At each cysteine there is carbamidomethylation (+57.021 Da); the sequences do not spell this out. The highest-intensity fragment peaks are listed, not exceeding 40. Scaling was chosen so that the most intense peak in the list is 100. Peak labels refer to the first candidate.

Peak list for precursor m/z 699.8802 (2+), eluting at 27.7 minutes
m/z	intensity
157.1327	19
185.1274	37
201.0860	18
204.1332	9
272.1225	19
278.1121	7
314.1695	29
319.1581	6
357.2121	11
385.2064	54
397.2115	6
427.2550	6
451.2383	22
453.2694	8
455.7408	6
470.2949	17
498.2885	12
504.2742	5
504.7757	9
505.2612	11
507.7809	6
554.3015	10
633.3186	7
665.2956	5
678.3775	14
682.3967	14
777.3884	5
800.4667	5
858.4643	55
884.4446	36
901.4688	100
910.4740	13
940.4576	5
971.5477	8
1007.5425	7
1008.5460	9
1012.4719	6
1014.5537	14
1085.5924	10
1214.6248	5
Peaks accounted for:
204.1332	y2
319.1581	y3
505.2612	y5
633.3186	y6
901.4688	y8
451.2383	y8++
1014.5537	y9
507.7809	y9++
1085.5924	y10
1214.6248	y11
185.1274	b2
314.1695	b3
385.2064	b4
498.2885	b5
884.4446	y8-NH3
157.1327	a2
357.2121	a4
470.2949	a5
201.0860	internal AE
272.1225	internal AEA
Likeliest peptide: LAEALPK[Carbamyl]QSVDGK (probable)
Modified residues: carbamylation on K7
Calculated mass: 1397.7514 Da
Precursor error: -4.0 ppm
Matched intensity: 68%
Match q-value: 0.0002
Protein: Transcription factor BTF3 (BTF3, P20290)
Order taken from the database: L1-A2, P6-K7, S9-V10, G12-K13

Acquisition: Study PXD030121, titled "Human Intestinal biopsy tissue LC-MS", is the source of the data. Sample organism: Homo sapiens. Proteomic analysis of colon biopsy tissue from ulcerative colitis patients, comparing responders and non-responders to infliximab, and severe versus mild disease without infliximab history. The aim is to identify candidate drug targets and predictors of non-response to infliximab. Biopsy ground in liquid nitrogen, TCA/acetone precipitation, urea solubilisation, reduction/alkylation, trypsin digestion; EASY-nLC 1200 nanoflow LC, Orbitrap Exploris 480, label-free. Sample details: material: colon biopsy tissue; clinical group: severe ulcerative colitis; treatment: none (no infliximab history). Cleaved with trypsin. Instrument used: Orbitrap Exploris 480. Fragmentation used: HCD.